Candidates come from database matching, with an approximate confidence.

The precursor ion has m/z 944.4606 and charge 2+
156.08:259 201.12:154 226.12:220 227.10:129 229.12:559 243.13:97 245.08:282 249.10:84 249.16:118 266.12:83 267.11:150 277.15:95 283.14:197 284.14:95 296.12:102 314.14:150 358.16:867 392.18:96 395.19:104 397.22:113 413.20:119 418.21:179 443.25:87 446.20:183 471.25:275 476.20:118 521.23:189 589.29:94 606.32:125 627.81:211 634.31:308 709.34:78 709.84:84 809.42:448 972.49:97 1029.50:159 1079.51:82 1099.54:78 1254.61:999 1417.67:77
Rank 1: LDELYPQGYPESVIQH
How sure: 0.99
Lower-ranked matches: none
Chemical formula: C86H126N20O28; Monoisotopic mass: 1886.9050 Da; Precursor error: +0.8 ppm; Stretches of unproven order: L1-D2, P6-Q7, P10-V13
Assignments: {"156.08": "y1", "201.12": "a2", "226.12": "internal PQ", "227.10": "internal PE", "229.12": "b2", "243.13": "internal EL", "245.08": "internal DE", "249.16": "internal LY-CO", "266.12": "y2-H2O", "267.11": "y2-NH3", "277.15": "internal LY", "283.14": "internal PQG", "284.14": "y2", "296.12": "internal PES-H2O", "314.14": "internal PES", "358.16": "b3", "397.22": "y3", "413.20": "internal PESV", "443.25": "a4", "446.20": "internal YPQG", "471.25": "b4", "521.23": "internal DELY", "606.32": "a5", "627.81": "y11(2+)", "634.31": "b5", "709.34": "y12(2+)", "709.84": "y12(2+) 13C", "809.42": "y7", "972.49": "y8", "1029.50": "y9", "1079.51": "b9", "1254.61": "y11", "1417.67": "y12"}

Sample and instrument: The sample derives from Homo sapiens. Recorded for this sample: material: ascites; extract: anti-MSLN affinity-purified shed MSLN, trypsin digest; fraction: fraction 4. Digestion: trypsin. MS used: Orbitrap Fusion.